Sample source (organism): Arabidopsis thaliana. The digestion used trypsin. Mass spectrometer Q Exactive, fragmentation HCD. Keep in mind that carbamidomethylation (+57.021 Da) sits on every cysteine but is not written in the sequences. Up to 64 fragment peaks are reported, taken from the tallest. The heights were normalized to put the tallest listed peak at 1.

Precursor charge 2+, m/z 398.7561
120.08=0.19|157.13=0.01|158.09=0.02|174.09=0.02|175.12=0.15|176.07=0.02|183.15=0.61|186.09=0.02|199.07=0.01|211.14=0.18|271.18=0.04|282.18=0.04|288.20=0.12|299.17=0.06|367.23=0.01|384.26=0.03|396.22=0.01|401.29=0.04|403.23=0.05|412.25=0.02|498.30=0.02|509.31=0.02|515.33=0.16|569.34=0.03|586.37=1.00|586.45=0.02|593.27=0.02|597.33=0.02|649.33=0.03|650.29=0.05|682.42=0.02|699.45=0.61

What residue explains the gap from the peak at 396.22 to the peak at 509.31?
It works out to 113.09, which fits leucine or isoleucine (L/I) (residue mass 113.08).

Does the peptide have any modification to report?
No, none.

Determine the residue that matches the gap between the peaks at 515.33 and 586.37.
A difference of 71.04 is observed; it matches alanine (A), residue mass 71.04.

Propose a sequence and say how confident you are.
PLANLIR
How sure: confident, 99%

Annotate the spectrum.
- y5, 586.37
- y6, 699.45
- a2, 183.15
- b2, 211.14
- y4, 515.33
- y1, 175.12
- y2, 288.20
- int. LAN, 299.17
- y2-NH3, 271.18
- y3, 401.29
- b3, 282.18
- y5-NH3, 569.34
- y3-NH3, 384.26
- int. LANL, 412.25
- y4-NH3, 498.30
- int. AN, 186.09
- y6-NH3, 682.42
- y1-NH3, 158.09
- b5, 509.31
- b4, 396.22

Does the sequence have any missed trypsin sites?
No, none.

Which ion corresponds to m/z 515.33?
m/z 515.33, ion y4, the last 4 residues (NLIR), charge 1+.

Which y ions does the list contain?
y1, y2, y3, y4, y5 and y6.